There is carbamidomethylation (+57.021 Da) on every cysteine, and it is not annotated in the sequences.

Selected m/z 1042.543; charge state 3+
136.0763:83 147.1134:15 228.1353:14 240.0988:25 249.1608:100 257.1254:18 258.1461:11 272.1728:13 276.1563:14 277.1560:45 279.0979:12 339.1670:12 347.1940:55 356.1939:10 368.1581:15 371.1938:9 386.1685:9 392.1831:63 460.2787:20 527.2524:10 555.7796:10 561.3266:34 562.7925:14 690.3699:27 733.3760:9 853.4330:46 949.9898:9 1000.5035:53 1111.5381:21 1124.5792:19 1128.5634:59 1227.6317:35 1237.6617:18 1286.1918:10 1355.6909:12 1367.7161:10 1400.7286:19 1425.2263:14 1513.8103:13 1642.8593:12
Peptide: IYDYNSVIRLYLEQQVQFYETIAEK
How sure: 90%
Modifications: none | Formula: C145H217N33O44 | Monoisotopic mass: 3124.5757 Da | Intensity explained: 94% | Backbone bonds with an ion: 19 of 24 | Species: Homo sapiens | Observed mass: 3124.607 Da
Assigned peaks: 136.0763 -> immonium Y, 147.1134 -> y1, 228.1353 -> QV internal, 249.1608 -> a2, 257.1254 -> QQ internal, 258.1461 -> y2-H2O, 276.1563 -> y2, 277.1560 -> b2, 279.0979 -> YD internal, 347.1940 -> y3, 356.1939 -> QQV internal, 368.1581 -> EQQ-H2O internal, 371.1938 -> LEQ internal, 386.1685 -> EQQ internal, 392.1831 -> b3, 460.2787 -> y4, 555.7796 -> y9-H2O^2, 561.3266 -> y5, 562.7925 -> b9^2, 690.3699 -> y6, 733.3760 -> y12-H2O^2, 853.4330 -> y7, 949.9898 -> b15^2, 1000.5035 -> y8, 1111.5381 -> y9-NH3, 1124.5792 -> b9, 1128.5634 -> y9, 1227.6317 -> y10, 1237.6617 -> b10, 1286.1918 -> y21^2, 1355.6909 -> y11, 1367.7161 -> y22^2, 1400.7286 -> b11, 1425.2263 -> y23^2, 1513.8103 -> b12, 1642.8593 -> b13

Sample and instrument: The sample derives from Homo sapiens. The proteins underwent trypsin digestion. Fragmentation was carried out by HCD.